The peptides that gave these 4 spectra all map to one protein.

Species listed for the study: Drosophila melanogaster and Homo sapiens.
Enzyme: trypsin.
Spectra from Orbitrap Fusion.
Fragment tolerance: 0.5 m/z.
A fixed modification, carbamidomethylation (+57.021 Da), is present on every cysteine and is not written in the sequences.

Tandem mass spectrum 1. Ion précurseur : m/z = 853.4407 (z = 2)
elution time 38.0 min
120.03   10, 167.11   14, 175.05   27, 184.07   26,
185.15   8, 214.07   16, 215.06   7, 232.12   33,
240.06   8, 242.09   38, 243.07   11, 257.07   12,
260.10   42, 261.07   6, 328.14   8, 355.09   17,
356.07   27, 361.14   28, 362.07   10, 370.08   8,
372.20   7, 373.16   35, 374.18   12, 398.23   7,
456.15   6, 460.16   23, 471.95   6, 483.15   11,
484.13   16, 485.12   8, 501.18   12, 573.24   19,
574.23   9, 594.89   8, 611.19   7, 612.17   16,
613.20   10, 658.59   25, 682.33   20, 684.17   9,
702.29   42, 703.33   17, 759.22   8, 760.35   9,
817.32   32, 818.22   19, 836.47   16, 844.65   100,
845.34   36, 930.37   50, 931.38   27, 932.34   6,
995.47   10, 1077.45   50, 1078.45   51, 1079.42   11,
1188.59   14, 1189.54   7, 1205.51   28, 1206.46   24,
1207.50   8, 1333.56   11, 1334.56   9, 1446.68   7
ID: QMIQQFLDELVWR
Chance of being right: 99%
Labelled peaks:
844.65	precursor-H2O^2+
930.37	y7
1077.45	y8
260.10	b2
702.29	y5
242.09	b2-H2O
845.34	precursor-NH3^2+
373.16	b3
232.12	a2
817.32	y6
361.14	y2
1205.51	y9
175.05	y1
931.38	y7 M+1
356.07	b3-NH3
1206.46	y9 M+1
460.16	y3
818.22	y6 M+1
573.24	y4
703.33	y5 M+1
355.09	b3-H2O
612.17	b5-NH3
484.13	b4-NH3
1188.59	y9-NH3
501.18	b4
374.18	b3 M+1
483.15	b4-H2O
1333.56	y10
362.07	y2 M+1
120.03	Imm-F
574.23	y4 M+1
1334.56	y10 M+1
759.22	b6-NH3
1189.54	y9-NH3 M+1
1446.68	y11
611.19	b5-H2O

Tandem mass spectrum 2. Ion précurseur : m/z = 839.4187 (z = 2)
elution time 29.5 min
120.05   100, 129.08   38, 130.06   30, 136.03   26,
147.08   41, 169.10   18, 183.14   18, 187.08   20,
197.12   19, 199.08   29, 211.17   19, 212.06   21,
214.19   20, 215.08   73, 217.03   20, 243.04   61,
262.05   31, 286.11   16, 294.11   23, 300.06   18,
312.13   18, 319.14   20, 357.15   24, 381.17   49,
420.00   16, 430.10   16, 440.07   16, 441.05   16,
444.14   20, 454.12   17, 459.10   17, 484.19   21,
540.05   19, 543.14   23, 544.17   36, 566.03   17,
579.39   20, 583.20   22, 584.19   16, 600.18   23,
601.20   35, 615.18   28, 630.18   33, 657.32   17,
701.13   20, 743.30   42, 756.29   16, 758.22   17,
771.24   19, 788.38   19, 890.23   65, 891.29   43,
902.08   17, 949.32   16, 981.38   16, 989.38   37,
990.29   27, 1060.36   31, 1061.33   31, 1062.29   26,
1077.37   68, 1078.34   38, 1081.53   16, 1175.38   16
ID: ELFNGQVFQAYSFK
Chance of being right: 99%
Labelled peaks:
120.05	Imm-F
215.08	a2
890.23	y7
243.04	b2
381.17	y3
891.29	y7 M+1
743.30	y6
147.08	y1
129.08	y1-H2O
989.38	y8
544.17	y4
615.18	y5
990.29	y8 M+1
136.03	Imm-Y
543.14	b5-H2O
294.11	y2
788.38	b7
771.24	b7-NH3

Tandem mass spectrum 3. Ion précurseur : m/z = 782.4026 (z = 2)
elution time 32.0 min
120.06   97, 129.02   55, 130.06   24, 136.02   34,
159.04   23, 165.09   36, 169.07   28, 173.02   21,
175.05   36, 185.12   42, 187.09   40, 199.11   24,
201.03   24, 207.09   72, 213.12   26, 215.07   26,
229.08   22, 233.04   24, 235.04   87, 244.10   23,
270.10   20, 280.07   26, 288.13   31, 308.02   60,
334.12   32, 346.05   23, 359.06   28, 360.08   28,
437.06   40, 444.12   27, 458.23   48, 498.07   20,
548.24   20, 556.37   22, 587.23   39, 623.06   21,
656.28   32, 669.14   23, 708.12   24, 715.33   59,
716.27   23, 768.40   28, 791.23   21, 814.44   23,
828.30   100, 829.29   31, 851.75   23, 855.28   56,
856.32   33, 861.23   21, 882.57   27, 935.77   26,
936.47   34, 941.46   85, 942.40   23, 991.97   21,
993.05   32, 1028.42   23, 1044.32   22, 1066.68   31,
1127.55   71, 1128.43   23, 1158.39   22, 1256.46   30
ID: FCEWLLQEGLLR
Chance of being right: 99%
Labelled peaks:
828.30	y7
941.46	y8
1127.55	y9
308.02	b2
715.33	y6
458.23	y4
437.06	b3
587.23	y5
175.05	y1
829.29	y7 M+1
288.13	y2
1256.46	y10
280.07	a2
942.40	y8 M+1
716.27	y6 M+1
1128.43	y9 M+1
159.04	Imm-W
623.06	b4
270.10	y2-H2O

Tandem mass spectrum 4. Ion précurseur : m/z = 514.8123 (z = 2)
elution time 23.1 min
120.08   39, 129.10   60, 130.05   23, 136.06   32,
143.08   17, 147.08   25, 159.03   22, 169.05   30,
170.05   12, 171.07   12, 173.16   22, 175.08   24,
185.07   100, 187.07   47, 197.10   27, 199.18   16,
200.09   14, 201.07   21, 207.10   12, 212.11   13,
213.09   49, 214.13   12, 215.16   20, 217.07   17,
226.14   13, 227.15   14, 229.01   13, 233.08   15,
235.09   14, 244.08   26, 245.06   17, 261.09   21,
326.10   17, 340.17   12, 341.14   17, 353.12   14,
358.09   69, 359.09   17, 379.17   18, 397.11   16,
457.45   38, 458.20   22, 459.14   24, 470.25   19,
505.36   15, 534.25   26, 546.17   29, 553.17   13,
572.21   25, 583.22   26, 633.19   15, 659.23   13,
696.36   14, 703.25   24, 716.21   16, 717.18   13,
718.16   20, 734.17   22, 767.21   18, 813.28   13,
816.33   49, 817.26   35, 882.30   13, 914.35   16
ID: LVLMLTPNK
Chance of being right: 99%
Labelled peaks:
185.07	a2
358.09	y3
129.10	y1-H2O
816.33	y7
213.09	b2
572.21	y5
147.08	y1
459.14	y4
703.25	y6
261.09	y2
326.10	b3
359.09	y3 M+1

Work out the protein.
Relative of woc, isoform C (row, A0A0B4KER0, Drosophila melanogaster).

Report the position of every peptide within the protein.
ELFNGQVFQAYSFK (53-66), LVLMLTPNK (259-267), FCEWLLQEGLLR (268-279), QMIQQFLDELVWR (523-535).

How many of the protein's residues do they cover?
Together they cover 48 out of 1301 residues (4%).